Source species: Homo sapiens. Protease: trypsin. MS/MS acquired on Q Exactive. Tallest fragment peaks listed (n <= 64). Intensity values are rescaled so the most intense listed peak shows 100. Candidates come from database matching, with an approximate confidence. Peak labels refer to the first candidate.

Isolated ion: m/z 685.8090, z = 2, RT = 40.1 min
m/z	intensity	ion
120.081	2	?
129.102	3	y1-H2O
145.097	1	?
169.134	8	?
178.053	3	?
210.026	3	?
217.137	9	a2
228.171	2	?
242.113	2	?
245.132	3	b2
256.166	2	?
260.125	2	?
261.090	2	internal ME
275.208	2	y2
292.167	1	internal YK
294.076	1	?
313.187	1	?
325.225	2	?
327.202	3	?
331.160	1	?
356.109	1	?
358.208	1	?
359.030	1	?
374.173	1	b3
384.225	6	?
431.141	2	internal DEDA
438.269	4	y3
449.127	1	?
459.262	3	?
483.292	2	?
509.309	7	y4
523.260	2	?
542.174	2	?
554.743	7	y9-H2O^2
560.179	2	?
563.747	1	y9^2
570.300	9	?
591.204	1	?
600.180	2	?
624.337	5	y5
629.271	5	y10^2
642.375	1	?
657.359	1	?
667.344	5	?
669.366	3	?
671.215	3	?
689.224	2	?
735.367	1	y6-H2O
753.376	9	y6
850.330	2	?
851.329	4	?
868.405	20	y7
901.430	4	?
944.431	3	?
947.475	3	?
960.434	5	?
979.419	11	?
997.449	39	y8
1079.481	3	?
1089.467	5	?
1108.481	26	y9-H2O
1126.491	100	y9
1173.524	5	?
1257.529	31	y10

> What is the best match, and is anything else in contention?
* LMEEDEDAYKK 0.99

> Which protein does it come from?
Large ribosomal subunit protein uL18 (RPL5, P46777), residues 211 to 221.

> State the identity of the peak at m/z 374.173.
The ion at m/z 374.173 is b3, corresponding to the first 3 residues (LME), charge 1+.

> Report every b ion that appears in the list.
b2 and b3.

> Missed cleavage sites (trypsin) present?
Cleavage did not occur after K10; the total is 1.